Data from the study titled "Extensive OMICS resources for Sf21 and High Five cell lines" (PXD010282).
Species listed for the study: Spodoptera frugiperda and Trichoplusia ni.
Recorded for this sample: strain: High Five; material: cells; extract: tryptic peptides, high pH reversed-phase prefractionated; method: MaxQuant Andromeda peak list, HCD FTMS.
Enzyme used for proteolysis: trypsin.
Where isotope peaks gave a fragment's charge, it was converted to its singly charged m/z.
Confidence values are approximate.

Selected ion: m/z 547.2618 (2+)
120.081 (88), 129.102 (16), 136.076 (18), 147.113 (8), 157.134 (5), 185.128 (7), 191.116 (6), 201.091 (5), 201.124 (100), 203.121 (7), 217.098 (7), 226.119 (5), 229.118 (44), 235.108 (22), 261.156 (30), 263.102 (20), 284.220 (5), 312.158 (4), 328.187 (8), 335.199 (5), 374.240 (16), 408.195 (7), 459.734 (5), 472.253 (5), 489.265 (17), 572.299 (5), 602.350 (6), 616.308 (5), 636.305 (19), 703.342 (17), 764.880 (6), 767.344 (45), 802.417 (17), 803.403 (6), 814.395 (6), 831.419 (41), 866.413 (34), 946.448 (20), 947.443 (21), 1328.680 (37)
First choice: FDNDLDLNK
Reliability: almost certain, 99%
Alternative assignments: none
Molecular formula: C47H72N12O18
Calculated mass: 1092.5088 Da
Intensity explained: 42%
Observed mass: 1092.509 Da
Matched peaks: 120.081 imm(F), 129.102 y1-H2O, 147.113 y1, 235.108 a2, 261.156 y2, 263.102 b2, 374.240 y3, 489.265 y4, 602.350 y5, 814.395 y7-NH3, 831.419 y7, 946.448 y8, 947.443 y8 isotope